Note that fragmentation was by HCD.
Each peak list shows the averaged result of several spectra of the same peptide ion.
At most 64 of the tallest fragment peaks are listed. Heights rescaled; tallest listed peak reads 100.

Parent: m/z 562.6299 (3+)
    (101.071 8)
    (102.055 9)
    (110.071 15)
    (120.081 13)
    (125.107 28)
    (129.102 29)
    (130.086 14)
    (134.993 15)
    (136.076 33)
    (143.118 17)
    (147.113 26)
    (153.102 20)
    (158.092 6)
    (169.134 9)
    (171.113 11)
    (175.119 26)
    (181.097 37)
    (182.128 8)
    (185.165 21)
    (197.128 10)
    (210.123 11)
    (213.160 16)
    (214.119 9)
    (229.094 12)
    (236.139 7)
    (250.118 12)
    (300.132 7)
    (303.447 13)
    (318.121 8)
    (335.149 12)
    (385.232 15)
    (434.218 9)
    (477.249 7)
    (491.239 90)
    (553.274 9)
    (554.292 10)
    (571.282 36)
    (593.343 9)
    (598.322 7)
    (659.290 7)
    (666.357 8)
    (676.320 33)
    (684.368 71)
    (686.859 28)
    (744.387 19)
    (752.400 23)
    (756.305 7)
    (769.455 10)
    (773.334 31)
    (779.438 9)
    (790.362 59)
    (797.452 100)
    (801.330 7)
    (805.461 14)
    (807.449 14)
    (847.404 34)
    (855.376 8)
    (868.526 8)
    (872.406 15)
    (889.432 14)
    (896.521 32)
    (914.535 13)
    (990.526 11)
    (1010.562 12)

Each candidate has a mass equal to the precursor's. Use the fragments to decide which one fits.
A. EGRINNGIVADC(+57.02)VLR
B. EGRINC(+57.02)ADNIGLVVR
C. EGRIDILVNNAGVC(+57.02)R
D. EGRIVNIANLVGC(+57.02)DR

Answer: C (EGRIDILVNNAGVC(+57.02)R).

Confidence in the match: 99%
Ions assigned:
  102.055 a1
  158.092 y1-NH3
  175.119 y1
  185.165 int LV-CO
  213.160 int LV
  214.119 int VN
  229.094 int NN
  300.132 int NNA
  318.121 y2-NH3
  335.149 y2
  434.218 y3
  491.239 y4
  553.274 b5-H2O
  554.292 b10-NH3^2
  571.282 b5
  598.322 b11^2
  659.290 y6-NH3
  666.357 b6-H2O
  676.320 y6
  684.368 b6
  769.455 a7
  773.334 y7-NH3
  779.438 b7-H2O
  790.362 y7
  797.452 b7
  868.526 a8
  872.406 y8-NH3
  889.432 y8
  896.521 b8
  1010.562 b9